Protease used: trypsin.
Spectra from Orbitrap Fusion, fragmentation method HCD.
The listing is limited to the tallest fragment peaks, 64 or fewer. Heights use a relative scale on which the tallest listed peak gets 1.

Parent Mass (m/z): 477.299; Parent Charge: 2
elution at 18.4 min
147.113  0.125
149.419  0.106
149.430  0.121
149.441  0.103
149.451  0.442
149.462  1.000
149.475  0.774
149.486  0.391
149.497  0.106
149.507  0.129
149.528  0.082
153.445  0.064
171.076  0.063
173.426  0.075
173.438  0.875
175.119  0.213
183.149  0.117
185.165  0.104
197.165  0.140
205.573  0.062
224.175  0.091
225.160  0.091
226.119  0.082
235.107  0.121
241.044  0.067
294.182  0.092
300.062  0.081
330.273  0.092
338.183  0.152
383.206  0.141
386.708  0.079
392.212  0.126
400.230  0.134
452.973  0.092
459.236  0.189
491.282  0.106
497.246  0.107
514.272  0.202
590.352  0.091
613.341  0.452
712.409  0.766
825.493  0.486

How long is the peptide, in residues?
A total of 8 residues.

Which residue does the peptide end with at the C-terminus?
That is arginine (R).

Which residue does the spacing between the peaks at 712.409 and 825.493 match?
gap=113.084; residue=leucine or isoleucine (L/I); residue mass=113.084

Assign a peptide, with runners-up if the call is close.
KLVVNPQR, 99%

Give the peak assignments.
y(1) = 175.119 | b(2)-H2O = 224.175 | b(2)-NH3 = 225.160 | y(3)-NH3 = 383.206 | y(3) = 400.230 | y(4)-NH3 = 497.246 | y(4) = 514.272 | y(5) = 613.341 | y(6) = 712.409 | y(7) = 825.493

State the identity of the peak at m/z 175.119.
Assignment for m/z 175.119: y(1), i.e. the last residue (R), charge 1+.

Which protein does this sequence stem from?
Phenylalanine--tRNA ligase beta subunit (pheT, Q189P6), residues 411 to 418.

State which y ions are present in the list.
y1, y3, y4, y5, y6 and y7.